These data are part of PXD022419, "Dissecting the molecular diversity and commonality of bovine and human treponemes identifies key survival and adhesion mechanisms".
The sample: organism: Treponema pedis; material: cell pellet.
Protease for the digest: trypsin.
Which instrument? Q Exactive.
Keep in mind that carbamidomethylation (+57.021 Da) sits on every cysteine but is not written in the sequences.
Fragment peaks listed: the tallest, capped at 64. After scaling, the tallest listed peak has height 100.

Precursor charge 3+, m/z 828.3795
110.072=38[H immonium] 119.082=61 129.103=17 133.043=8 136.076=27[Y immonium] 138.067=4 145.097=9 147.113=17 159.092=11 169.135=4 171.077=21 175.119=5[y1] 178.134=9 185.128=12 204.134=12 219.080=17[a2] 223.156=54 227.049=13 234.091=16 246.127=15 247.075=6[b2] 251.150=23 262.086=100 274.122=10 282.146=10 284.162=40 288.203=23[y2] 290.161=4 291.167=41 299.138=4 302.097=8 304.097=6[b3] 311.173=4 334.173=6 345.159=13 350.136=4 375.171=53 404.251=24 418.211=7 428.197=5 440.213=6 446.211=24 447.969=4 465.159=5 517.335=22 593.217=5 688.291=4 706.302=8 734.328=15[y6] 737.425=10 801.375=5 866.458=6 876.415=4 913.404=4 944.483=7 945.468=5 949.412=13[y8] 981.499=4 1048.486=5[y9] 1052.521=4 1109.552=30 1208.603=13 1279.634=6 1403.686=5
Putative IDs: {"DMGAAYHIGIM[+15.9949]TGTVSQSEDDLR": 0.90}
Molecular formula: C102H163N29O39S2
Calculated monoisotopic mass: 2482.1104 Da
Precursor mass error: +2.5 ppm
Explained intensity: 16%
Protein: Lipoprotein (TPE_2481, S6A1W7)
Location: 35-57
Measured neutral mass: 2482.117 Da
Probably co-isolated: TCLAVGADEGYLISGK/2 at m/z 827.41, with y1 147.11, y2 204.13, b2 262.09, y3 291.17, b3 375.17, y4 404.25, y5 517.34, y8 866.46, y10 1052.52, y11 1109.55